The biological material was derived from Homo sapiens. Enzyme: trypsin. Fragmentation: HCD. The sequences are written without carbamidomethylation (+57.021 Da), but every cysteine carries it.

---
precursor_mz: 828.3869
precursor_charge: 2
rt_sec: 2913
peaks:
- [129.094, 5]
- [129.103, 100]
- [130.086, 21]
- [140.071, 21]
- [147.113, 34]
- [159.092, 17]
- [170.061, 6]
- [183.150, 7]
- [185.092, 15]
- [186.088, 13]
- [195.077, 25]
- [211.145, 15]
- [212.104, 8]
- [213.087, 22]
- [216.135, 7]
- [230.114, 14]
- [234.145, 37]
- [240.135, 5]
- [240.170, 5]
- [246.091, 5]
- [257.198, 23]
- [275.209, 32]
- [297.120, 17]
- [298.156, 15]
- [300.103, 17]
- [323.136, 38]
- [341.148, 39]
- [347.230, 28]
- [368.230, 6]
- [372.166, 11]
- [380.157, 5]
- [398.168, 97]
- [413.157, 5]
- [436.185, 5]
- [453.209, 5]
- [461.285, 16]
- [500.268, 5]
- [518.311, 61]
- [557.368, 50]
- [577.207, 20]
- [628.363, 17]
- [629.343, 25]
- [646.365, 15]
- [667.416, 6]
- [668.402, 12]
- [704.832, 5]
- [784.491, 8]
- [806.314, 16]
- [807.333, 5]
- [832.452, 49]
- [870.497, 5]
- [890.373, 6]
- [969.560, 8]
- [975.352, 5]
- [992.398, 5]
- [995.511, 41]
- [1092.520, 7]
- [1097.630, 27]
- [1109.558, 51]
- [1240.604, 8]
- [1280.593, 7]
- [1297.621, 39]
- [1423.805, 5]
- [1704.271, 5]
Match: ETQGMNYWQGWKK
Chance of being right: 99%
Modifications: none
Calculated monoisotopic mass: 1654.7562 Da
Error: +1.8 ppm
Matched intensity: 63%
Bonds covered: 10 of 12
Order not fixed by the main ion series: E1-Q3
Ions assigned: 129.103: y1-H2O, 130.086: y1-NH3, 147.113: y1, 159.092: W immonium, 186.088: int QG, 212.104: int TQ-H2O, 213.087: b2-H2O, 230.114: int TQ, 246.091: int MN, 257.198: y2-H2O, 275.209: y2, 341.148: b3-H2O, 372.166: int WQG, 398.168: b4-H2O, 461.285: y3, 518.311: y4, 629.343: y5-NH3, 646.365: y5, 704.832: y11-NH3^2, 806.314: b7-H2O, 832.452: y6, 992.398: b8-H2O, 995.511: y7, 1092.520: y8-NH3, 1109.558: y8, 1240.604: y9, 1280.593: y10-NH3, 1297.621: y10